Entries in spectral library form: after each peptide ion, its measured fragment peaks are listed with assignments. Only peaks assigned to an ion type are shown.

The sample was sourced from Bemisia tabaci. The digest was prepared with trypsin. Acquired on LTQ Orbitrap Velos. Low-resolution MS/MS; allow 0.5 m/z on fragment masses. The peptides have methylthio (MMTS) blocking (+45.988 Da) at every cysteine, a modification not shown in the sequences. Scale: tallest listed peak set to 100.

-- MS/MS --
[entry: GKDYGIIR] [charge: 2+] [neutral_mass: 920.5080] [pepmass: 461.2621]
# mass/charge	Abund	label
169.16	3	b2-NH3
175.12	5	y1
186.12	18	b2
271.23	3	y2-NH3
288.40	5	y2
301.36	12	b3
401.42	4	y3
446.32	5	b4-H2O
452.58	25	prec-H2O^2+
621.34	50	y5
622.32	14	y5 isotope
634.29	4	b6
736.33	100	y6
737.32	33	y6 isotope
747.34	5	b7
748.42	2	b7 isotope
Chance of being right: 99%

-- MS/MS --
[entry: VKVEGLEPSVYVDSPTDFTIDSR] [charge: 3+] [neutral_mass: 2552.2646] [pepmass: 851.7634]
# mass/charge	Abund	label
526.34	49	y9^2+
569.88	18	y10^2+
591.31	30	y5
601.56	12	b11^2+
626.34	24	b6
650.94	24	b12^2+
708.55	24	b13^2+
738.26	40	y6
739.33	13	y6 isotope
752.13	55	b14^2+
755.47	52	b7
756.47	12	b7 isotope
758.45	20	y13^2+
791.51	14	b15-H2O^2+
900.13	58	y16^2+
908.55	26	b17^2+
954.34	27	y8
955.36	16	y8 isotope
964.57	31	y17^2+
1032.66	18	b19^2+
1038.44	47	b10
1039.48	17	b10 isotope
1051.40	100	y9
1052.41	50	y9 isotope
1089.20	18	b20^2+
1137.70	15	b21-H2O^2+
1138.44	41	y10
1139.42	17	y10 isotope
1201.48	29	b11
1202.51	14	b11 isotope
1235.44	21	y11-H2O
1253.43	57	y11
1254.43	27	y11 isotope
1300.63	17	b12
1502.58	18	b14
1503.56	19	b14 isotope
Chance of being right: 99%

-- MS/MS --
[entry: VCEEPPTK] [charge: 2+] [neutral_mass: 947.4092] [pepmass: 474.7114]
# mass/charge	Abund	label
221.15	21	a2
249.18	20	b2
378.31	7	b3
425.51	9	y7^2+
442.39	28	y4
443.52	5	y4 isotope
466.00	24	prec-H2O^2+
507.25	19	b4
553.37	2	y5-H2O
571.28	17	y5
572.26	3	y5 isotope
682.32	4	y6-H2O
700.32	100	y6
802.34	3	b7
849.25	20	y7
850.26	6	y7 isotope
Chance of being right: 99%

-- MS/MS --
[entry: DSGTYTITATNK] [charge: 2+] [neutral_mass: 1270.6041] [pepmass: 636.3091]
# mass/charge	Abund	label
261.24	7	y2
433.40	9	y4
506.25	8	b5-H2O
516.28	3	y5-H2O
524.11	7	b5
534.24	21	y5
535.21	5	y5 isotope
607.29	5	b6-H2O
625.26	5	b6
627.36	100	prec-H2O^2+
647.42	11	y6
648.31	2	y6 isotope
720.29	9	b7-H2O
748.42	24	y7
749.41	7	y7 isotope
821.30	3	b8-H2O
910.35	4	b9
911.35	23	y8
912.45	7	y8 isotope
Chance of being right: 99%